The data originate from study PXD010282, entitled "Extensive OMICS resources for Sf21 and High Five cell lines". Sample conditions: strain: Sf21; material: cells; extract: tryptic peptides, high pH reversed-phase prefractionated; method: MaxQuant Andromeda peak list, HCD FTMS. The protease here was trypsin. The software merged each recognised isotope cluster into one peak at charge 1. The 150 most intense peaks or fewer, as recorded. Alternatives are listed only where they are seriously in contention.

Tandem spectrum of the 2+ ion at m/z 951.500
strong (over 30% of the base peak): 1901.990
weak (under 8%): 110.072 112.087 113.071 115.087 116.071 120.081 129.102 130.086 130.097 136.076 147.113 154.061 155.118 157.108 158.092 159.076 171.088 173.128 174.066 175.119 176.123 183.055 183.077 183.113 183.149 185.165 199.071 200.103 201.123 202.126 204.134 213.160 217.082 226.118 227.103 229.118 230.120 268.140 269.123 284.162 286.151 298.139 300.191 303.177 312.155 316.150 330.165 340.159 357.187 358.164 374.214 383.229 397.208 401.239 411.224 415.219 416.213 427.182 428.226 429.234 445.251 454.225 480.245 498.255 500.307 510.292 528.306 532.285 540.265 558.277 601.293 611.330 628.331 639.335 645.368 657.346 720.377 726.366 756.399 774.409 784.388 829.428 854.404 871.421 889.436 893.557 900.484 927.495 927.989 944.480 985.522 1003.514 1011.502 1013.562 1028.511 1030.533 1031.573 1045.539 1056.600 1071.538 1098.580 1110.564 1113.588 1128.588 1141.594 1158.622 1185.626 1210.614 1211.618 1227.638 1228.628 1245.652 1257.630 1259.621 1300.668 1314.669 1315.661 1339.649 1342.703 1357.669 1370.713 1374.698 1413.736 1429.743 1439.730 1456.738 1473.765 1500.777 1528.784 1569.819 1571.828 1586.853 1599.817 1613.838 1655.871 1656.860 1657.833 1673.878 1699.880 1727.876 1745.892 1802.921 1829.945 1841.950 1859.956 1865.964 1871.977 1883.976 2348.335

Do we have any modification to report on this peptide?
No, nothing to report.

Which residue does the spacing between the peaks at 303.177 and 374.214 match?
The separation is 71.037, consistent with alanine (A) at residue mass 71.037.

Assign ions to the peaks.
175.119 -> y1 +R, 303.177 -> y2 +Q, 374.214 -> y3 +A, 445.251 -> y4 +A, 532.285 -> y5 +S, 645.368 -> y6 +L, 774.409 -> y7 +E, 889.436 -> y8 +D, 1045.539 -> y9 +R, 1158.622 -> y10 +L, 1245.652 -> y11 +S, 1374.698 -> y12 +E, 1473.765 -> y13 +V, 1586.853 -> y14 +I, 1673.878 -> y15 +S, 1802.921 -> y16 +E, 229.118 -> b2 +VE, 316.150 -> b3 +S, 429.234 -> b4 +I, 528.306 -> b5 +V, 657.346 -> b6 +E, 1013.562 -> b9 +SLR, 1128.588 -> b10 +D, 1257.630 -> b11 +E, 1370.713 -> b12 +L, 1528.784 -> b14 +SA, 1599.817 -> b15 +A, 1727.876 -> b16 +Q, 157.108 -> y1-H2O, 158.092 -> y1-NH3, 286.151 -> y2-NH3, 357.187 -> y3-NH3, 428.226 -> y4-NH3, 756.399 -> y7-H2O, 871.421 -> y8-H2O, 1028.511 -> y9-NH3, 1141.594 -> y10-NH3, 1227.638 -> y11-H2O, 1228.628 -> y11-NH3, 1357.669 -> y12-NH3, 1456.738 -> y13-NH3, 1569.819 -> y14-NH3, 1655.871 -> y15-H2O, 298.139 -> b3-H2O, 411.224 -> b4-H2O, 510.292 -> b5-H2O, 639.335 -> b6-H2O, 726.366 -> b7-H2O, 1439.730 -> b13-H2O, 720.377 -> b13-H2O(2+), 201.123 -> a2, 401.239 -> a4, 500.307 -> a5, 1571.828 -> a15, 1699.880 -> a16, 1901.990 -> prec, 300.191 -> int(SIV), 312.155 -> int(ESI-H2O), 330.165 -> int(ESI), 112.087 -> R-NH3 immonium, 176.123 -> y1 iso1, 202.126 -> a2 iso1, 230.120 -> b2 iso1

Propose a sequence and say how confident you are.
#1 VESIVESLRDELSAAQR (confidence 0.99)